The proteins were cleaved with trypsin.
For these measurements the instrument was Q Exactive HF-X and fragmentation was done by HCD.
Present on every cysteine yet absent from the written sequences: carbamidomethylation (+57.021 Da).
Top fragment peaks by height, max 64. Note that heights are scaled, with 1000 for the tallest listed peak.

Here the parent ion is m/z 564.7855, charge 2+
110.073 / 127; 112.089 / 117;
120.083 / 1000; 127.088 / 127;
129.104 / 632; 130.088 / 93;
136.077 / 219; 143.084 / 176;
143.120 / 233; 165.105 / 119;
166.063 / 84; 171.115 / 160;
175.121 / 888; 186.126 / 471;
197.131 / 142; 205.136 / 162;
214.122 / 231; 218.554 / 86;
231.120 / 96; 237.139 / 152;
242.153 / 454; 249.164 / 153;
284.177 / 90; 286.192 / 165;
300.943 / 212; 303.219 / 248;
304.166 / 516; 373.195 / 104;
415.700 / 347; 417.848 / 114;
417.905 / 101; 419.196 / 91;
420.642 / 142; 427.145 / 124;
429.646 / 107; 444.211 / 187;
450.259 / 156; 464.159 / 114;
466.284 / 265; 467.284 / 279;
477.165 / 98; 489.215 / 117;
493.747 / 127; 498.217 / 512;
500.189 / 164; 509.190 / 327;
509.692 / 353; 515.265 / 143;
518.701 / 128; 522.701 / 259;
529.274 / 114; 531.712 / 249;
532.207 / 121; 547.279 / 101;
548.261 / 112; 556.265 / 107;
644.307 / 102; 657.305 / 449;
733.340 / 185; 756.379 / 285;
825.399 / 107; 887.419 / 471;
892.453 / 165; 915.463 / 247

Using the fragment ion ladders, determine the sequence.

Charge 2+ and m/z 564.7855 put the neutral mass of the precursor at 1127.556 Da.

y-ion series, C-terminus onward, starting at 19.018 (water plus a proton):
y1 175.121: +156.103 = R
y2 304.166: +129.045 = E
y3 419.196: +115.030 = D
y5 657.305: +238.109 = tentatively H + T, order unknown
y6 756.379: +99.074 = V
y7 887.419: +131.040 = M
What is left from the last y ion to MH+: 241.14 = tentatively L/I + Q, order unknown

Take a proton (1.007) as the start and read the b series from the N-terminus:
b2 143.084: +142.077 = tentatively A + A
b3 242.153: +99.069 = V
b4 373.195: +131.042 = M
b? 825.399: +452.204 = a gap of unknown composition
Difference between MH+ less water and the last b ion: 285.15 = tentatively E + R, or V + W, order unknown

Putting the steps together: <gap 142.077>VMV<gap 238.109>DER. This is not a full sequence.

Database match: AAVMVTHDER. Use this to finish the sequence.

- AA: calculated 142.074, observed 142.077
- TH: calculated 238.107, observed 238.109
Peptide mass: 1127.539 Da (calculated).

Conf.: confident, 99%
Ions assigned:
* 110.07 = Imm-H
* 112.09 = Imm-R-NH3
* 143.08 = b2
* 175.12 = y1
* 242.15 = b3
* 304.17 = y2
* 373.20 = b4
* 419.20 = y3
* 444.21 = y7²⁺
* 493.75 = y8²⁺
* 657.31 = y5
* 756.38 = y6
* 825.40 = b8
* 887.42 = y7